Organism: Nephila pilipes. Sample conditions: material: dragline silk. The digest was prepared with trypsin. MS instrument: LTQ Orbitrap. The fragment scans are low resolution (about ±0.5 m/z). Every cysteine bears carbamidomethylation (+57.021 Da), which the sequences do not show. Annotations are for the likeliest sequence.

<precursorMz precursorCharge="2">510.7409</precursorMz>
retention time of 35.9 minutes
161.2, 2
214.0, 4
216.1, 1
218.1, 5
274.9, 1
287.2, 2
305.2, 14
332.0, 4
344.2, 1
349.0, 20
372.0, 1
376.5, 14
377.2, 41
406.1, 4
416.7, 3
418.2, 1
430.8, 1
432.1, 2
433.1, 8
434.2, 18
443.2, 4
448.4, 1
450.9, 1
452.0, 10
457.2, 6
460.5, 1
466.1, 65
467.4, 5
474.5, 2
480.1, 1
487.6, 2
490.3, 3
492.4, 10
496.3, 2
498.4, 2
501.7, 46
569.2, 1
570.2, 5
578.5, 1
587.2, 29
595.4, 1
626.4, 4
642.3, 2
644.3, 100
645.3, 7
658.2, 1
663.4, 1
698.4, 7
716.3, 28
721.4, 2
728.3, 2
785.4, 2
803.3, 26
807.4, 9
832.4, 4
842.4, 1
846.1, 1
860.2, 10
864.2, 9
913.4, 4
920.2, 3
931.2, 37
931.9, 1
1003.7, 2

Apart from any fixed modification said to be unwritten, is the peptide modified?
No, none.

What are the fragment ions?
mz,ion
218.1,y3 +GAA
305.2,y4 +S
433.1,y6 +GA
490.3,y7 +G
587.2,y8 +P
644.3,y9 +G
807.4,y10 +Y
864.2,y11 +G
214.0,b3 +GVG
377.2,b4 +Y
434.2,b5 +G
716.3,b9
803.3,b10 +S
860.2,b11 +G
931.2,b12 +A
287.2,y4-H2O
626.4,y9-H2O
570.2,b7-H2O
698.4,b9-H2O
785.4,b10-H2O
913.4,b12-H2O
349.0,a4
406.1,a5
832.4,a11
501.7,precursor-H2O++

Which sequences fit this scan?
1. GVGYGPGGASGAA - very strong

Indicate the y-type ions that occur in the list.
y3, y4, y6, y7, y8, y9, y10 and y11.

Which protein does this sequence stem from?
Major ampullate spidroin 3B variant 1 (MaSp3B1, A0A8X6QY90), residues 346 to 358.